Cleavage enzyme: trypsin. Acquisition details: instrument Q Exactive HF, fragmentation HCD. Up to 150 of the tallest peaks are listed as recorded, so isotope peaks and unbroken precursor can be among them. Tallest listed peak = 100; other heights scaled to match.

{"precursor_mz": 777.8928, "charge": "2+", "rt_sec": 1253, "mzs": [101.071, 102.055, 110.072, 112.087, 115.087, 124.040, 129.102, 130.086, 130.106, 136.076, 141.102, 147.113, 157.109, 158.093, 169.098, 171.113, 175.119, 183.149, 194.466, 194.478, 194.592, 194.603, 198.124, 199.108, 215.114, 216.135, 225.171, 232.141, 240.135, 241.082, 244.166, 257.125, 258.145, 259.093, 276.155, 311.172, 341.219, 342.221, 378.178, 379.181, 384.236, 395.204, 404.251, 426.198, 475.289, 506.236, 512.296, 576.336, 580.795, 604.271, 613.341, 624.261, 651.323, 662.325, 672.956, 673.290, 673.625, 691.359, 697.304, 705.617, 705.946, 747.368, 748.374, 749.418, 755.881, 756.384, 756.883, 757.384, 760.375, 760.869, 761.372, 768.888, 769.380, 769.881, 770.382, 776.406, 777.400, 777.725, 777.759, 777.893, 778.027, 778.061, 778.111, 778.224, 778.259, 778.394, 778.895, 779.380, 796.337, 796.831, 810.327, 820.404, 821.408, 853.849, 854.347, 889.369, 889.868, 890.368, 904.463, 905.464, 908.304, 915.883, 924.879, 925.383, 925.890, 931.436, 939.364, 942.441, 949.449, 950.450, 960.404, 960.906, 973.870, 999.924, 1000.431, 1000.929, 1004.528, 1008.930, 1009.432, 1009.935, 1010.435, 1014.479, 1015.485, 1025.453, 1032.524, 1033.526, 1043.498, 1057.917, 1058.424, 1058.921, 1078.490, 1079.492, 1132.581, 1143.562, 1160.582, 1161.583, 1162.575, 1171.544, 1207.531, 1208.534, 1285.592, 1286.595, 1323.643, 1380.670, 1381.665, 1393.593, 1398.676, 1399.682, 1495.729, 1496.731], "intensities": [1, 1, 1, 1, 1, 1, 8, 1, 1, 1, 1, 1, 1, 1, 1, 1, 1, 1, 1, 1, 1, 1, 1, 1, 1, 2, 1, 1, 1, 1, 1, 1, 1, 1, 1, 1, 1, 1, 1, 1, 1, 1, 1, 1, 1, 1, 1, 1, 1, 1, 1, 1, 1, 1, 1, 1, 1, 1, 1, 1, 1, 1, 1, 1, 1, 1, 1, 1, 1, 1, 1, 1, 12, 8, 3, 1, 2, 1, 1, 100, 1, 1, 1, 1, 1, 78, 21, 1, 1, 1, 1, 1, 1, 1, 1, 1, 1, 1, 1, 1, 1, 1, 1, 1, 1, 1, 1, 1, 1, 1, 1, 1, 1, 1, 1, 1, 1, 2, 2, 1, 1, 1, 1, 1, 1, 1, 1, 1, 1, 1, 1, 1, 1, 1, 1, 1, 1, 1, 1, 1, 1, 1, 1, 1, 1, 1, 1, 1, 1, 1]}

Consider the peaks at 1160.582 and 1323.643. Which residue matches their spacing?
The residue mass of tyrosine (Y) is 163.063, which matches the gap of 163.061.

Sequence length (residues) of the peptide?
The peptide has 12 residues.

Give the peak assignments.
y1 175.119
y2 232.141
y3 395.204
y5 651.323
y7 942.441
y8 1043.498
y9 1171.544
y10 1285.592
y11 1398.676
b3 384.236
b4 512.296
b5 613.341
b7 904.463
b8 1032.524
b9 1160.582
b9^2 580.795
b10 1323.643
b10^2 662.325
b11 1380.670
y1-H2O 157.109
y1-NH3 158.093
y2-NH3 215.114
y3-NH3 378.178
y4-NH3 506.236
b9-NH3 1143.562
a8 1004.528
a9 1132.581
precursor-H2O^2 768.888
precursor-NH3^2 769.380
precursor^2 777.893
immonium Q 101.071
immonium R-NH3 112.087
immonium Y 136.076
y3-NH3 isotope 379.181
precursor-NH3^2 isotope 769.881
precursor-NH3^2 2nd isotope 770.382
b7 isotope 905.464
b8 isotope 1033.526
b9 isotope 1161.583
y10 isotope 1286.595
b11 isotope 1381.665
y11 isotope 1399.682

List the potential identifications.
RINQTYQQQYGR
Match confidence: 0.99
Other candidates: nothing close